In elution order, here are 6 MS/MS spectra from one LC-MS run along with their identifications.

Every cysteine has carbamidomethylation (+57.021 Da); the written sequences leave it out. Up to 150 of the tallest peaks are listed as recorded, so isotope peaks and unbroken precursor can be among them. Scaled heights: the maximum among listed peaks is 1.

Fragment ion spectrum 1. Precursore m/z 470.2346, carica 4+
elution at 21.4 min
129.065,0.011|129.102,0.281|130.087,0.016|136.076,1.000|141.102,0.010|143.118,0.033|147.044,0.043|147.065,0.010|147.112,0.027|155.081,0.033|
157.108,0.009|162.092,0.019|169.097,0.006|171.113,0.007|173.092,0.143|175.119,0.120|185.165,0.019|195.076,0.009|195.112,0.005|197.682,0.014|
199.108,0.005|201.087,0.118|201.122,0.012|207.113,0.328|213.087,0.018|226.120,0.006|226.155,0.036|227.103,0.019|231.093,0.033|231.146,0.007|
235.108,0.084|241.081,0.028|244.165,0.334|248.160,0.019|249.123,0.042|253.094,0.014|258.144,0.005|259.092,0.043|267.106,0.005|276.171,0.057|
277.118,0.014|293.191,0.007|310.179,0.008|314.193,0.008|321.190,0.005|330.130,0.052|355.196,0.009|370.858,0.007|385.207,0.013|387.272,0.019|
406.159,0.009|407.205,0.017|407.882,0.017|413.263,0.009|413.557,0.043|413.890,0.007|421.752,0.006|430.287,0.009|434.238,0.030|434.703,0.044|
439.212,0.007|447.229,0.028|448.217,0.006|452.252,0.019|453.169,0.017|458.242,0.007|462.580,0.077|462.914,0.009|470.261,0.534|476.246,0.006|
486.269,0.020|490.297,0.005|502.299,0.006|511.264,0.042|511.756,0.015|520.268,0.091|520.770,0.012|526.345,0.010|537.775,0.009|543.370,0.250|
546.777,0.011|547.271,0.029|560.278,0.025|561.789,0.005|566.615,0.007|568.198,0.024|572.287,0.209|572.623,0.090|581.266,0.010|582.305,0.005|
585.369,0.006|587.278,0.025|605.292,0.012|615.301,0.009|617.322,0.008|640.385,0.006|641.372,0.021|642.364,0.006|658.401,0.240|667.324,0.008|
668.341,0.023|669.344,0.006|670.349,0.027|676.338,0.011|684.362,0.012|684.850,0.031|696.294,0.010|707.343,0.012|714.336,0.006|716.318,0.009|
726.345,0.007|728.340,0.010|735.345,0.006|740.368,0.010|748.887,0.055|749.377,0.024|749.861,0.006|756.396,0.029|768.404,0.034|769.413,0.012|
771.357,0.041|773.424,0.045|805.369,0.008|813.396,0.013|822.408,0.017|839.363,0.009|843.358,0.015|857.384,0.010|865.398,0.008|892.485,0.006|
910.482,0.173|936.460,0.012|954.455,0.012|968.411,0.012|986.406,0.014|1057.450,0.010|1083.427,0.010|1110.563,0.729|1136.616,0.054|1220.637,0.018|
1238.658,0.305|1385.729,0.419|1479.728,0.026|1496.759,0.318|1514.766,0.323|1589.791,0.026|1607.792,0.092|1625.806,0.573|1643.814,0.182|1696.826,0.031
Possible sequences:
#1 YAEEFKAEHDDLVRR (0.99)
Modifications: none
Bonds covered: 13 of 14
Species: Sordaria macrospora
Neutral mass: 1876.909 Da
Identified fragments: 136.08 imm(Y); 157.11 y1-H2O; 173.09 internal AE-CO; 175.12 y1; 201.09 internal AE; 207.11 a2; 235.11 b2; 241.08 internal EE-H2O; 249.12 internal EF-CO; 253.09 internal HD; 259.09 internal EE; 267.11 internal EH; 276.17 internal FK; 277.12 internal EF; 314.19 y2-NH3; 321.19 y5-NH3^2; 330.13 internal AEE; 370.86 y9^3; 406.16 internal EEF; 413.26 y3-NH3; 413.56 y10^3; 413.89 y10^3 isotope; 430.29 y3; 447.23 y7-NH3^2; 453.17 internal AEHD; 462.58 y11^3; 462.91 y11^3 isotope; 476.25 internal EFKA; 511.26 y8-H2O^2; 511.76 y8-NH3^2; 520.27 y8^2; 520.77 y8^2 isotope; 526.35 y4-NH3; 543.37 y4; 546.78 y9-H2O^2; 547.27 y9-NH3^2; 572.29 y14^3; 572.62 y14^3 isotope; 640.39 y5-H2O; 641.37 y5-NH3; 658.40 y5; 684.36 y11-H2O^2; 684.85 y11-NH3^2; 748.89 y12-H2O^2; 749.38 y12-NH3^2; 756.40 y6-NH3; 773.42 y6; 813.40 y13-H2O^2; 822.41 y13^2; 910.48 y7; 1110.56 y9; 1220.64 y10-H2O; 1238.66 y10; 1385.73 y11; 1496.76 y12-H2O; 1514.77 y12; 1625.81 y13-H2O; 1643.81 y13; 1696.83 y14-H2O

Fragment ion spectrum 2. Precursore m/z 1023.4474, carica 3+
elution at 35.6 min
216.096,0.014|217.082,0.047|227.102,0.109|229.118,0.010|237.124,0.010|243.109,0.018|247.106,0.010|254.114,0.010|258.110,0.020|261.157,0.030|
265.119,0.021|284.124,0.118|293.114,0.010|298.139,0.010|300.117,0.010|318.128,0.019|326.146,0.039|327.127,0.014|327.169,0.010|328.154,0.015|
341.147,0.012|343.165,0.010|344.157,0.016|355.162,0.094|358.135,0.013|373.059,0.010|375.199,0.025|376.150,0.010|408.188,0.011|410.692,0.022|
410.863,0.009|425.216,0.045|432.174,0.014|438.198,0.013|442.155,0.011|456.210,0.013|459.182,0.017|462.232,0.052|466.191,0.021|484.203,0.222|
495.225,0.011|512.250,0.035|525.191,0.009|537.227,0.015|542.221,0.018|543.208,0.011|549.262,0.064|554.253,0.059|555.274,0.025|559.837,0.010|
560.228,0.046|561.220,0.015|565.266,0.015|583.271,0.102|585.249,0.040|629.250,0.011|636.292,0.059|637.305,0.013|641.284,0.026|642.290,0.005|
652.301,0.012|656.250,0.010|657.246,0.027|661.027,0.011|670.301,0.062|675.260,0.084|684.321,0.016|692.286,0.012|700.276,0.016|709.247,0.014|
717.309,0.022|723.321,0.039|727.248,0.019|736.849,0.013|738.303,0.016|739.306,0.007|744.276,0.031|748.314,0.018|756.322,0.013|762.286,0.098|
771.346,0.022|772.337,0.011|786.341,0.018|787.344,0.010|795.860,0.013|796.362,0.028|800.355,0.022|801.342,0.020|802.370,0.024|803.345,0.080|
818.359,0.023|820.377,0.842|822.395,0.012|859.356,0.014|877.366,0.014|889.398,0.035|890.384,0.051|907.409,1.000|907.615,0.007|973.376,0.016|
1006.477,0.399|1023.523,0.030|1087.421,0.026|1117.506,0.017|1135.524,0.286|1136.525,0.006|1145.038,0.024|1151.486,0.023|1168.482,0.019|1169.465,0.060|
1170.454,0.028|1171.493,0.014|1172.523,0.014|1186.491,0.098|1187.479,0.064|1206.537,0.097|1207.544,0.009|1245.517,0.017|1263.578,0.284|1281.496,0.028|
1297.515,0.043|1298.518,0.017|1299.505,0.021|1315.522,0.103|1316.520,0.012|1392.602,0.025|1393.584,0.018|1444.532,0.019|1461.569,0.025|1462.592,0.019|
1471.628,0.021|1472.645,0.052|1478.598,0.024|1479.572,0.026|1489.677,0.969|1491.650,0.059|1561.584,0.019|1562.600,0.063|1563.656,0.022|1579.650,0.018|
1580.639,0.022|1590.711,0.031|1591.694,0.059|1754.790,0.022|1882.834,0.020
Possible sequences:
#1 SETNQDSPNNVEYTPEGAEVSPSSSSNNK (0.99)
Modifications: none
Bonds covered: 26 of 28
Species: Sordaria macrospora
Neutral mass: 3067.320 Da
Identified fragments: 216.10 internal TN; 217.08 b2; 227.10 internal PE; 229.12 internal VE; 237.12 internal YT-CO; 243.11 internal NQ; 247.11 internal YT-H2O; 261.16 y2; 265.12 internal YT; 284.12 internal PEG; 293.11 internal EY; 300.12 b3-H2O; 318.13 b3; 326.15 internal PNN; 344.16 internal TNQ; 355.16 internal PEGA; 358.14 internal NQD; 375.20 y3; 410.69 y8^2; 425.22 internal PNNV; 432.17 b4; 459.18 internal TNQD; 462.23 y4; 484.20 internal PEGAE; 495.23 y10-NH3^2; 542.22 b5-H2O; 543.21 b5-NH3; 549.26 y5; 554.25 internal PNNVE; 560.23 b5; 583.27 internal PEGAEV; 636.29 y6; 657.25 b6-H2O; 675.26 b6; 723.32 y7; 744.28 b7-H2O; 762.29 b7; 795.86 y16^2; 802.37 y8-H2O; 803.35 y8-NH3; 820.38 y8; 859.36 b8; 889.40 y9-H2O; 890.38 y9-NH3; 907.41 y9; 973.38 b9; 1006.48 y10; 1087.42 b10; 1117.51 y11-H2O; 1135.52 y11; 1136.53 y11 isotope; 1168.48 b11-H2O; 1169.47 b11-NH3; 1186.49 b11; 1206.54 y12; 1207.54 y12 isotope; 1263.58 y13; 1297.52 b12-H2O; 1298.52 b12-H2O isotope; 1315.52 b12; 1316.52 b12 isotope; 1392.60 y14; 1461.57 b13-NH3; 1472.65 y15-NH3; 1478.60 b13; 1489.68 y15; 1562.60 b14-NH3; 1579.65 b14; 1590.71 y16; 1882.83 y18

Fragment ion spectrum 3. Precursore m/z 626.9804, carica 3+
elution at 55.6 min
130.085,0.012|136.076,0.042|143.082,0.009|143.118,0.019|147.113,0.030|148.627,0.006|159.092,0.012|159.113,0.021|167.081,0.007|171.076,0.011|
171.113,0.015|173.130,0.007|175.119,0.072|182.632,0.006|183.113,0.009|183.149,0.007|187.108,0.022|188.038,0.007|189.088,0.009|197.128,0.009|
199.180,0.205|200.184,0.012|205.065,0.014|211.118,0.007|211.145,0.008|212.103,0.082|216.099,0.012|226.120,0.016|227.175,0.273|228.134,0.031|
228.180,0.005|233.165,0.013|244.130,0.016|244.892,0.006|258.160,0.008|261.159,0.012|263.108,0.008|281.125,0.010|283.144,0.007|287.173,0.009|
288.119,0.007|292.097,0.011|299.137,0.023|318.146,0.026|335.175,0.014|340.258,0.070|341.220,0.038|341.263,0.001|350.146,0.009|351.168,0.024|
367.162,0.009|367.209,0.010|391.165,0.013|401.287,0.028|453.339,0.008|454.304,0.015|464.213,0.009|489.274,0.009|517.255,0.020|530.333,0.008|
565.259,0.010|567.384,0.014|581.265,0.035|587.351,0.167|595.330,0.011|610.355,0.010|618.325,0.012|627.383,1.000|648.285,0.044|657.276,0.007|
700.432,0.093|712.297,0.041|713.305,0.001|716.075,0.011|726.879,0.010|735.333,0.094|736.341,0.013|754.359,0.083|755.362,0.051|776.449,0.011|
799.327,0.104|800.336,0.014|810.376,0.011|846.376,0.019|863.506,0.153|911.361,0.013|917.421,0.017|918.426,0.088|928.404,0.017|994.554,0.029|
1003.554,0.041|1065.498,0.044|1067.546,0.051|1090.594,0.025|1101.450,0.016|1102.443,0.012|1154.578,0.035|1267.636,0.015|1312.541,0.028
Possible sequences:
#1 ILILNPNSSQSM[Oxidation]TEGMK (0.90)
#2 ILILNPNSSQSMTEGM[Oxidation]K (0.10)
The peaks do not settle the modification site.
Modifications: oxidation on M12
Bonds covered: 11 of 16
Species: Sordaria macrospora
Neutral mass: 1877.919 Da
Identified fragments for the leading candidate: 130.09 y1-NH3; 147.11 y1; 199.18 a2; 200.18 a2 isotope; 227.18 b2; 228.18 b2 isotope; 288.12 internal TEG; 318.15 y3-NH3; 335.18 y3; 340.26 b3; 341.26 b3 isotope; 391.17 y7-H2O^2; 453.34 b4; 454.30 internal LILN; 464.21 y4; 565.26 y5; 567.38 b5; 712.30 y6; 713.31 y6 isotope; 735.33 y7-CH4SO; 736.34 y7-CH4SO isotope; 799.33 y7; 800.34 y7 isotope; 1101.45 y10; 1312.54 y12
Looks chimeric with: VSGM[Oxidation]YLGEILR (2+, m/z 627.33): 175.12 y1; 187.11 b2; 244.13 b3; 401.29 y3; 587.35 y5; 700.43 y6; 1067.55 y9; 1154.58 y10

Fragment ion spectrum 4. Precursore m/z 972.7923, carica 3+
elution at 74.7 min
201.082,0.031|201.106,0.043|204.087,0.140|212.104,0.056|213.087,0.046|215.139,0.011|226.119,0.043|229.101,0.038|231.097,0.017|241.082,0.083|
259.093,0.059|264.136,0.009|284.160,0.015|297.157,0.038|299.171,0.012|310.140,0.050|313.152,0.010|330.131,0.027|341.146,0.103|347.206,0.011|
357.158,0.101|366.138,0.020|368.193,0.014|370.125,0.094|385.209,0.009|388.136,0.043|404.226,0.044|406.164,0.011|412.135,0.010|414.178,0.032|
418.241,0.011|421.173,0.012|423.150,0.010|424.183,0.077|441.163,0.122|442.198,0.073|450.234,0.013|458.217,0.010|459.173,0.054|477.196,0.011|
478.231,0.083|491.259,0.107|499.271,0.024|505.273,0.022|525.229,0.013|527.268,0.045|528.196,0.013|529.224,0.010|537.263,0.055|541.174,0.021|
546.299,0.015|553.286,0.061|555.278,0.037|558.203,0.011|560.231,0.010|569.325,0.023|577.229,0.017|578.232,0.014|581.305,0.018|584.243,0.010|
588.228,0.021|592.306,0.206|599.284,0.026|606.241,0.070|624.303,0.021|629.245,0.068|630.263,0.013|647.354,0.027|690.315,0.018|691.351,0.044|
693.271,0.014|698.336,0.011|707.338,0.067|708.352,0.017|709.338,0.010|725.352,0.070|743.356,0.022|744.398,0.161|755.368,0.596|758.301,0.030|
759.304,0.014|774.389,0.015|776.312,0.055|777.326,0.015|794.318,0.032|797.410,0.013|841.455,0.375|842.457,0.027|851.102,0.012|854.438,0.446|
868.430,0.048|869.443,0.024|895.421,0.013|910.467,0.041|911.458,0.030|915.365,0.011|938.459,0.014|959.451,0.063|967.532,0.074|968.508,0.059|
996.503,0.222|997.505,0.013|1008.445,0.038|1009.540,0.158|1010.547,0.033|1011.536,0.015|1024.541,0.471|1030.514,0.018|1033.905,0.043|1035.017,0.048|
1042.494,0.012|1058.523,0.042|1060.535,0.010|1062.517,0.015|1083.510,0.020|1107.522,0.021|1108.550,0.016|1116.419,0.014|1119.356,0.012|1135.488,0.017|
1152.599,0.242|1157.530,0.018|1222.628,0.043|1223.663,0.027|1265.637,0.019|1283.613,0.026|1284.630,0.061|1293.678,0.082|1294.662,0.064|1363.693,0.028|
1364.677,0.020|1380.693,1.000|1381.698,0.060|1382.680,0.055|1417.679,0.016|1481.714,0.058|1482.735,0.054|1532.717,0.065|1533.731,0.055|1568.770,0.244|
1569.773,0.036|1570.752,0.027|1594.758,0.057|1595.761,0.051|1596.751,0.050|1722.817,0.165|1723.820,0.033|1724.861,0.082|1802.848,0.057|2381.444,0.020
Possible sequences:
#1 EEEAFSTPNETISTPMQGLVYTSTQR (0.99)
Modifications: none
Bonds covered: 16 of 25
Species: Sordaria macrospora
Neutral mass: 2915.355 Da
Identified fragments: 201.11 internal PM-CO; 212.10 internal PN; 215.14 internal TI; 229.10 internal PM; 231.10 a2; 241.08 b2-H2O; 259.09 b2; 299.17 internal QGL; 313.15 internal TPN; 330.13 internal EEA; 341.15 internal PNE; 357.16 internal PMQ; 370.13 b3-H2O; 388.14 b3; 404.23 y3; 414.18 internal PMQG; 441.16 b4-H2O; 459.17 b4; 477.20 internal EEAF; 491.26 y4; 527.27 internal PMQGL; 555.28 internal PNETI; 588.23 b5-H2O; 592.31 y5; 606.24 b5; 693.27 b6; 755.37 y6; 776.31 b7-H2O; 794.32 b7; 854.44 y7; 967.53 y8; 1024.54 y9; 1152.60 y10; 1265.64 y11-H2O; 1380.69 y12; 1381.70 y12 isotope; 1568.77 y14; 1569.77 y14 isotope

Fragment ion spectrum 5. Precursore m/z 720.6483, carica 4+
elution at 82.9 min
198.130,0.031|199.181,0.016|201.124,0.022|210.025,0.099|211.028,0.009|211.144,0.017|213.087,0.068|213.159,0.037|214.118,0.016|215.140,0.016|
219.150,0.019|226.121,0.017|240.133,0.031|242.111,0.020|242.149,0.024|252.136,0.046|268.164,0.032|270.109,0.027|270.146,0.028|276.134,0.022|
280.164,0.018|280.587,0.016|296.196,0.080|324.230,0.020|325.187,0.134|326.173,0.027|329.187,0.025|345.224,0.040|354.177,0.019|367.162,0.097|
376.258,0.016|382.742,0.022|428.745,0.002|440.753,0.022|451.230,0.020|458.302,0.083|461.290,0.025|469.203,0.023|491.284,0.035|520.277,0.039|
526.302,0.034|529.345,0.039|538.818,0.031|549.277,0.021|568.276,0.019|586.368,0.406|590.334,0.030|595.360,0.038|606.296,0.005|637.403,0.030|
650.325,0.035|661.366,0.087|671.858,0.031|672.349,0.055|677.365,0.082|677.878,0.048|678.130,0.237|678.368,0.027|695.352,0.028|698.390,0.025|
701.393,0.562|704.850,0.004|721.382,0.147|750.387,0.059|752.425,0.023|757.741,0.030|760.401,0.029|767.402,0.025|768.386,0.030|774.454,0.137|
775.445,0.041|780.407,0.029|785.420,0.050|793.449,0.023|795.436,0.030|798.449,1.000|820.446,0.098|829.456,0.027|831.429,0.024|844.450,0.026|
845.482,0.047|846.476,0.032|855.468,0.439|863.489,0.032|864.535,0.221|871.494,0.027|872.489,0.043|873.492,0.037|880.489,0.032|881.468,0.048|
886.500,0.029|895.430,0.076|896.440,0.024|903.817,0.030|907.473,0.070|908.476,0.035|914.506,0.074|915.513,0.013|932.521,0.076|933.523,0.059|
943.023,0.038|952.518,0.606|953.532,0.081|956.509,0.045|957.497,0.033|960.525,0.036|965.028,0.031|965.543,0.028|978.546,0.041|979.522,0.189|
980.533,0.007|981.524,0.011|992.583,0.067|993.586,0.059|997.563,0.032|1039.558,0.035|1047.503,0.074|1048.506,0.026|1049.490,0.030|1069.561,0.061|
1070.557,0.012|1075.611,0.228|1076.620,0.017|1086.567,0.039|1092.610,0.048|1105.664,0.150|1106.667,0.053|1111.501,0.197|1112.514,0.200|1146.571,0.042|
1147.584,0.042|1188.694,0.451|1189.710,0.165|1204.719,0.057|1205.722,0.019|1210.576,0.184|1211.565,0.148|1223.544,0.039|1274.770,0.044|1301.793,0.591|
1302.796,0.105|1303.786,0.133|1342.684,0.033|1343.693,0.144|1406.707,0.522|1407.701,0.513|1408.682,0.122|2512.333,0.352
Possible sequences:
#1 TAPVQLGLRVPDLIPVVSEAM[Oxidation]WDTKK (0.90)
Modifications: oxidation on M21
Bonds covered: 9 of 25
Species: Sordaria macrospora
Neutral mass: 2878.564 Da
Identified fragments: 242.15 a3; 252.14 b3-H2O; 270.15 b3; 376.26 y3; 491.28 y4; 677.37 y5; 678.37 y5 isotope; 695.35 y12-NH3^2; 760.40 y13^2; 895.43 y7; 896.44 y7 isotope; 960.53 precursor^3; 1111.50 y9; 1112.51 y9 isotope; 1210.58 y10; 1406.71 y12; 1407.70 y12 isotope

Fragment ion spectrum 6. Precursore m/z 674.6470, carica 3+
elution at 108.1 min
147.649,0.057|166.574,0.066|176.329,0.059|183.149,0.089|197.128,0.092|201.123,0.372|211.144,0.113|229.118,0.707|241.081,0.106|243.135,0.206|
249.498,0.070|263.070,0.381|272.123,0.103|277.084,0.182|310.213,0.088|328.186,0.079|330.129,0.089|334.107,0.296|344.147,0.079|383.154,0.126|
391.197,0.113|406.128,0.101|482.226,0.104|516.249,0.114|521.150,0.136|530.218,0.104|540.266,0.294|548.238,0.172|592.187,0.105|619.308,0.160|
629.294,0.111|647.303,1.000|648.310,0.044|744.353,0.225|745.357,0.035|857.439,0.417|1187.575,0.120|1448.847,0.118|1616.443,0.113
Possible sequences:
#1 VEVGDFPIVDDLADM[Oxidation]EEI (0.90)
Modifications: oxidation on M15
Bonds covered: 5 of 17
Species: Sordaria macrospora
Neutral mass: 2020.919 Da
Identified fragments: 183.15 internal PI-CO; 201.12 a2; 211.14 internal PI; 229.12 b2; 243.14 y2-H2O; 263.07 internal DM[Oxidation]; 272.12 internal VGD; 277.08 internal M[Oxidation]E; 310.21 internal PIV; 328.19 b3; 330.13 internal VDD; 334.11 internal ADM[Oxidation]; 344.15 internal DDL; 406.13 internal M[Oxidation]EE; 482.23 b5-H2O; 521.15 internal DM[Oxidation]EE; 540.27 internal PIVDD; 619.31 a6; 629.29 b6-H2O; 647.30 b6; 648.31 b6 isotope; 744.35 b7; 745.36 b7 isotope; 857.44 b8

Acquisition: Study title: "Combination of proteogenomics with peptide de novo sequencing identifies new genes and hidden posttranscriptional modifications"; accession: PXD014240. Source species: Sordaria macrospora. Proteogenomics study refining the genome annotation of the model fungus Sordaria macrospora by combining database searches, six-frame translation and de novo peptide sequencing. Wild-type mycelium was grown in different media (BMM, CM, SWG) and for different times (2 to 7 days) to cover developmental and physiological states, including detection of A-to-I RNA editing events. Conditions of this sample: strain: R19027 (wild type); genotype: wild type; genome: PRJNA391581; material: mycelium; time: 7 days; medium: BMM liquid medium; method: trypsin digestion, pH 8. Digestion of the proteins employed trypsin.